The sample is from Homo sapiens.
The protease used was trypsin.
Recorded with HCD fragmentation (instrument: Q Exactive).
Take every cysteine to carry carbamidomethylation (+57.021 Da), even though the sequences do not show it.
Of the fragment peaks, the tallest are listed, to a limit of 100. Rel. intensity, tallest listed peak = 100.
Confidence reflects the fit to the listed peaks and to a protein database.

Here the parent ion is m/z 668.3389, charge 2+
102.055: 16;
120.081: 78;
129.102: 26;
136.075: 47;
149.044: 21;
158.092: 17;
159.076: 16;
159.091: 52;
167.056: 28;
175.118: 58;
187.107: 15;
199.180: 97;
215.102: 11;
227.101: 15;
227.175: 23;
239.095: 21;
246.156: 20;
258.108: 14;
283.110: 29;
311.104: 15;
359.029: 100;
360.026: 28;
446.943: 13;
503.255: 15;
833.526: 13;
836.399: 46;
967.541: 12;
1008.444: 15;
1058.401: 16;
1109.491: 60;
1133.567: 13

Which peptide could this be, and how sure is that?
ILTGDWFQEAR
Estimated confidence: confident

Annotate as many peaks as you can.
175.118 y1 +R
246.156 y2 +A
503.255 y4 +QE
836.399 y6 +WF
1008.444 y8 +GD
1109.491 y9 +T
227.175 b2 +IL
158.092 y1-NH3
199.180 a2
159.076 internal TG
258.108 internal QE
102.055 imm E
120.081 imm F
159.091 imm W

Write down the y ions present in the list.
y1, y2, y4, y6, y8 and y9.